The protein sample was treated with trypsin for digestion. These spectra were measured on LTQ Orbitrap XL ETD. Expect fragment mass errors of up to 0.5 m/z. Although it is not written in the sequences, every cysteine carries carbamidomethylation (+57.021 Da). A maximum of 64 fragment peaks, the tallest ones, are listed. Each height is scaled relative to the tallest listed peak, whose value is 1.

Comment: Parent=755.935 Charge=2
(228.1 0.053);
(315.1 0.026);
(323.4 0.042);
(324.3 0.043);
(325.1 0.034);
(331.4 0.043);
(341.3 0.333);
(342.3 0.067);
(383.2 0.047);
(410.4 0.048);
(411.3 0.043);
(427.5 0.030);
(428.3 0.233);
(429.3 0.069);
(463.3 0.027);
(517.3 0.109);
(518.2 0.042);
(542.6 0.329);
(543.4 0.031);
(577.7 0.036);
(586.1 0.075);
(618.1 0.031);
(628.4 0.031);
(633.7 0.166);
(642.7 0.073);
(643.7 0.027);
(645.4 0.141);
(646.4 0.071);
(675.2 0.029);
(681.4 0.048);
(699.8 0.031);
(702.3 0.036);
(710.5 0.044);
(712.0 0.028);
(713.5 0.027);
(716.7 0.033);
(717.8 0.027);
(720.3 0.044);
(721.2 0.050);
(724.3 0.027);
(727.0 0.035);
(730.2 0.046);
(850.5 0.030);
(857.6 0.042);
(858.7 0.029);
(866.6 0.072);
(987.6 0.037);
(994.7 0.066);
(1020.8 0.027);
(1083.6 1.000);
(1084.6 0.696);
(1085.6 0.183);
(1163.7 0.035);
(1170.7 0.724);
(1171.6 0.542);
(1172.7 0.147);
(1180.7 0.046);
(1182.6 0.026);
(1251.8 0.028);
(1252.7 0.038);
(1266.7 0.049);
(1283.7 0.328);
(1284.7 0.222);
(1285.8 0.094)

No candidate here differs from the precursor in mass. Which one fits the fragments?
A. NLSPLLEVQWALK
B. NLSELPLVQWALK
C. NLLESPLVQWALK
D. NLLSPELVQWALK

Pick D, NLLSPELVQWALK. Counting the matched b and y ions gives 11 for A, 13 for B, 15 for C and 17 for D.

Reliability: confident, 99%
What each peak is:
mz,ion
1083.6,y9
1170.7,y10
1084.6,y9 iso1
1171.6,y10 iso1
341.3,b3
542.6,y9^2
1283.7,y11
428.3,b4
1284.7,y11 iso1
645.4,y5
517.3,y4
866.6,b8
646.4,y5 iso1
994.7,b9
228.1,b2
1266.7,y11-NH3
410.4,b4-H2O
1180.7,b10
331.4,y3
324.3,b3-NH3
518.2,y4 iso1
323.4,b3-H2O
857.6,y7
1163.7,b10-NH3
628.4,y5-NH3
858.7,y7 iso1
1251.8,b11